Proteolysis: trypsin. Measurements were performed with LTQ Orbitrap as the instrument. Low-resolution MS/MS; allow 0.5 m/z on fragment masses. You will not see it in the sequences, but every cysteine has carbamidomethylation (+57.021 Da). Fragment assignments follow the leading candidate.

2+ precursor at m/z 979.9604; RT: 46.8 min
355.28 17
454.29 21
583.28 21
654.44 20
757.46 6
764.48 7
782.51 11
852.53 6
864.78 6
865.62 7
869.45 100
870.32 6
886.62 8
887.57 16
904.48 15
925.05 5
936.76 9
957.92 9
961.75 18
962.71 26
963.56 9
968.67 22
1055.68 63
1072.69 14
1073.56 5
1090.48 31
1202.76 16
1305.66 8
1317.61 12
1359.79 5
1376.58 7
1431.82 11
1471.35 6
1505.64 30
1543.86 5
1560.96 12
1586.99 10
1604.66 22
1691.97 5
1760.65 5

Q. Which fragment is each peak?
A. y3 +SSR(+6) = 355.28, y4 +V = 454.29, y5 +E = 583.28, y6 +A = 654.44, y7 +Q = 782.51, y8 +S = 869.45, y9 +V = 968.67, y10 +S = 1055.68, y11 +F = 1202.76, y12 +D = 1317.61, y13 +N = 1431.82, y14 +E = 1560.96, b8 = 757.46, b9 +F = 904.48, b11 +SV = 1090.48, b13 +SQ = 1305.66, b14 +A = 1376.58, b15 +E = 1505.64, b16 +V = 1604.66, b17 +S = 1691.97, y7-H2O = 764.48, y8-NH3 = 852.53, y14-NH3 = 1543.86, b9-H2O = 886.62, b9-NH3 = 887.57, b11-H2O = 1072.69, b14-NH3 = 1359.79, b16-H2O = 1586.99, b18-H2O = 1760.65, y8 13C = 870.32

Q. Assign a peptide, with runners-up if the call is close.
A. AANAAENDFSVSQAEVSSR(+6)
Estimated confidence: high, 99%

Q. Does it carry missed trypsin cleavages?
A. Missed sites: 0.

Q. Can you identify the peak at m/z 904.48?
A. For m/z 904.48, the assignment is b9: the first 9 residues (AANAAENDF), charge 1+.

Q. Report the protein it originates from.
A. ATP-binding cassette sub-family F member 1 (Abcf1, Q6P542), residues 268 to 286.

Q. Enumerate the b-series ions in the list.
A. b8, b9, b11, b13, b14, b15, b16 and b17.